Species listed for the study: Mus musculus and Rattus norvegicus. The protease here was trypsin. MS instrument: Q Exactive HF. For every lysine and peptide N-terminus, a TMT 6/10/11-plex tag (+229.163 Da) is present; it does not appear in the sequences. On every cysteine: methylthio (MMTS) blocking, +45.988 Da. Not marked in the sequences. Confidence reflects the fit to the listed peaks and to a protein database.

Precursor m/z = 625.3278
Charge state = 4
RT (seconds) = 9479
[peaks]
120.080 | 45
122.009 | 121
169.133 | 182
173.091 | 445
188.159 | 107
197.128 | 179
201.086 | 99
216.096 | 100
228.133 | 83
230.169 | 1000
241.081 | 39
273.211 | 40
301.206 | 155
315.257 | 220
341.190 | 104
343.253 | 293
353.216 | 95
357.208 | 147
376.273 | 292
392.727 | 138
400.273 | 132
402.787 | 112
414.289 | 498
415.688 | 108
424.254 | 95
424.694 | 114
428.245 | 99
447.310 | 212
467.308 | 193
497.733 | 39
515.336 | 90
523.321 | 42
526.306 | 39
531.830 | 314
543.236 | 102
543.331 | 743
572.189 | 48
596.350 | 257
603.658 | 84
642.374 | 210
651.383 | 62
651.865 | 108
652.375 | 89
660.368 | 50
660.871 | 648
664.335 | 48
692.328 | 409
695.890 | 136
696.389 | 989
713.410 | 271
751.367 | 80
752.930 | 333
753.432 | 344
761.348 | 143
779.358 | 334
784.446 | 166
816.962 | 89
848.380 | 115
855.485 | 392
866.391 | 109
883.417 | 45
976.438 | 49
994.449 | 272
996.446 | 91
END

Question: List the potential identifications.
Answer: IAECSSQLAEEEEKAK
Est. probability: 99%

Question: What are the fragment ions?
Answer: [(173.091, "int(AE-CO)"), (201.086, "int(AE)"), (216.096, "int(SQ)"), (230.169, "tag ion"), (315.257, "a1"), (343.253, "b1"), (376.273, "y1"), (402.787, "y3 2+"), (414.289, "b2"), (447.310, "y2"), (467.308, "y4 2+"), (515.336, "a3"), (523.321, "y5-NH3 2+"), (531.830, "y5 2+"), (543.331, "b3"), (596.350, "y6 2+"), (651.865, "y7-H2O 2+"), (660.871, "y7 2+"), (664.335, "a4"), (692.328, "b4"), (696.389, "y8 2+"), (751.367, "a5"), (752.930, "y9 2+"), (753.432, "y9 2+ 13C"), (761.348, "b5-H2O"), (779.358, "b5"), (816.962, "y10 2+"), (848.380, "b6-H2O"), (866.391, "b6"), (976.438, "b7-H2O"), (994.449, "b7")]

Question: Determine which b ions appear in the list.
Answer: b1, b2, b3, b4, b5, b6 and b7.

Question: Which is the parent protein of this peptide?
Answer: Myosin-10 (Myh10, Q61879, Mus musculus), residues 1008 to 1023; the same sequence is also encoded elsewhere (other genes: 1).

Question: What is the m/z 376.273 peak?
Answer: The ion observed at m/z 376.273 is y1. It represents the last residue (K), charge 1+.